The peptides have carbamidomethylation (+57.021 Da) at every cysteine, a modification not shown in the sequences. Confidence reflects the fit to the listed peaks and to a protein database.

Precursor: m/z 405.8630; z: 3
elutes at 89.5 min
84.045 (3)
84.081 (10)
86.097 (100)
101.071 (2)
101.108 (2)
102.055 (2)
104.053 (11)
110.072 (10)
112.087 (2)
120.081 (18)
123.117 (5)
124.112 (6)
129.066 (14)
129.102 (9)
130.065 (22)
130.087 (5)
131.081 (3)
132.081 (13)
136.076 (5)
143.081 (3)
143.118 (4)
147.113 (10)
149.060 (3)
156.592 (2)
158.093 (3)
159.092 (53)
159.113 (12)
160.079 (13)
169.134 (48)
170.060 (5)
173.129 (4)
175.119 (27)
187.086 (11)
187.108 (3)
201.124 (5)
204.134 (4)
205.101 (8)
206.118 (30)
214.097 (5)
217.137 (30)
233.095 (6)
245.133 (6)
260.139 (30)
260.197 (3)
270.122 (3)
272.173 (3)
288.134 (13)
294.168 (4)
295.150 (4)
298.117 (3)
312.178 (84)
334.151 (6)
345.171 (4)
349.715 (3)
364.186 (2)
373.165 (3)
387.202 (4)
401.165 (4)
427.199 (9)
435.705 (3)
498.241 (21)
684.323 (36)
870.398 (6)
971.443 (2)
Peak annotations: 86.097 imm L/I, 104.053 imm M, 110.072 imm H, 112.087 imm R-NH3, 156.592 y2++, 158.093 y1-NH3, 159.092 imm W, 175.119 y1, 205.101 y3-H2O++, 217.137 a2, 233.095 int MT, 245.133 b2, 260.139 int TW-CO, 270.122 int TW-H2O, 288.134 int TW, 294.168 y2-H2O, 295.150 y2-NH3, 312.178 y2, 334.151 y5-NH3++, 345.171 int WW-CO, 373.165 int WW, 427.199 y3, 435.705 y6++, 498.241 y4, 684.323 y5, 870.398 y6, 971.443 y7
Rank 1: IMTWWADHR
Conf.: 99%
Modified residues: none
Theoretical neutral mass: 1214.5655 Da
Precursor mass error: +1.4 ppm
Share of listed intensity explained: 62%
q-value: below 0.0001
Observed mass: 1214.567 Da

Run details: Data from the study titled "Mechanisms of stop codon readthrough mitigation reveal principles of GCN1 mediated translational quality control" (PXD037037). Species listed for the study: Caenorhabditis elegans and Homo sapiens. Proteolysis was carried out with trypsin. Tandem mass spectra were obtained on Q Exactive HF by means of HCD fragmentation.